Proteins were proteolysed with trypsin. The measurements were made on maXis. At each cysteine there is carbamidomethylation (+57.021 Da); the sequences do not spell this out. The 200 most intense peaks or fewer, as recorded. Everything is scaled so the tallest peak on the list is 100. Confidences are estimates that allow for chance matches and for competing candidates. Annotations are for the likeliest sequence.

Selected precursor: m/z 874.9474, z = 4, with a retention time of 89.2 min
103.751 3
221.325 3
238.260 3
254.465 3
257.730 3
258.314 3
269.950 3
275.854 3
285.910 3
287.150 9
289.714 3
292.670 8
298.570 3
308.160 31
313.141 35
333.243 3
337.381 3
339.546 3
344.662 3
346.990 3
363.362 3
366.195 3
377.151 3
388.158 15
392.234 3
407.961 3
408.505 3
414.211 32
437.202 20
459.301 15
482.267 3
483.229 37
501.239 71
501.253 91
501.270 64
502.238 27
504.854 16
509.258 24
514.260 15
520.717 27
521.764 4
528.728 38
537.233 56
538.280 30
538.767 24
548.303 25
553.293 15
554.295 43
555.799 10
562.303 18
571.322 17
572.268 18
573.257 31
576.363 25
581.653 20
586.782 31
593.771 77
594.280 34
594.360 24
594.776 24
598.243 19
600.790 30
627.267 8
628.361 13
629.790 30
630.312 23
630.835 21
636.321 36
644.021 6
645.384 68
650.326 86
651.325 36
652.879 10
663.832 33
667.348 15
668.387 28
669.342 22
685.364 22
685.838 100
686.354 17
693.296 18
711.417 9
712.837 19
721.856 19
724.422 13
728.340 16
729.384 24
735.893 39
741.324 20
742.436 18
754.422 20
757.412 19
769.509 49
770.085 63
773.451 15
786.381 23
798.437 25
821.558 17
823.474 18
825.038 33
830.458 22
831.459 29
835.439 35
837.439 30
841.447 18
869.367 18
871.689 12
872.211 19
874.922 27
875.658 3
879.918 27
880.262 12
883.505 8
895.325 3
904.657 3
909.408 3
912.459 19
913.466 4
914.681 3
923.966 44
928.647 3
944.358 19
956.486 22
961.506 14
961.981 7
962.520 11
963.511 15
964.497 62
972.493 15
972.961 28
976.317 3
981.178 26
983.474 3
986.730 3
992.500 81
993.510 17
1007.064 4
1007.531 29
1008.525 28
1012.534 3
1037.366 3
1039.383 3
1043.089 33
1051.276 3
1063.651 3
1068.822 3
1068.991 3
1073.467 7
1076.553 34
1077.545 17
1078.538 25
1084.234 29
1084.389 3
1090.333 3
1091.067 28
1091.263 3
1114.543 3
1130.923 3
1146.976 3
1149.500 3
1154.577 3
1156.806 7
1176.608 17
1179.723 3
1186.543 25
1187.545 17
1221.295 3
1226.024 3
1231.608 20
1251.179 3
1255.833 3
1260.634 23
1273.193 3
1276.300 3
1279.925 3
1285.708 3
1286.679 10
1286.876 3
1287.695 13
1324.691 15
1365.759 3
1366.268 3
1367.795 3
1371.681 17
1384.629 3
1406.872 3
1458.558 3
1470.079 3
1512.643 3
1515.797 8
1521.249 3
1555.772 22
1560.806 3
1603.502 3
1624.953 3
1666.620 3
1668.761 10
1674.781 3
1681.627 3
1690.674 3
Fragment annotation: {"459.301": "y3", "645.384": "y4", "773.451": "y5", "830.458": "y6", "961.506": "y7", "538.280": "y8^2+", "1287.695": "y10", "757.412": "y12^2+", "1007.531": "y16^2+", "627.267": "b6", "741.324": "b7", "869.367": "b8", "1073.467": "b10", "537.233": "b10^2+", "1186.543": "b11", "593.771": "b11^2+", "650.326": "b12^2+", "685.838": "b13^2+", "992.500": "b18^2+", "628.361": "y4-NH3", "1091.067": "y18-NH3^2+", "528.728": "b10-NH3^2+", "414.211": "int(WNI)", "1187.545": "b11 13C"}
Ranked matches:
1. DSLSSHNQFGILALSWNIPELVNMGQWK[+43.0058]IR 0.90
Modifications: carbamylation on K28
Calculated mass: 3495.7721 Da
Share of listed intensity explained: 24%
Backbone bonds with an ion: 16 of 29
Observed mass: 3495.760 Da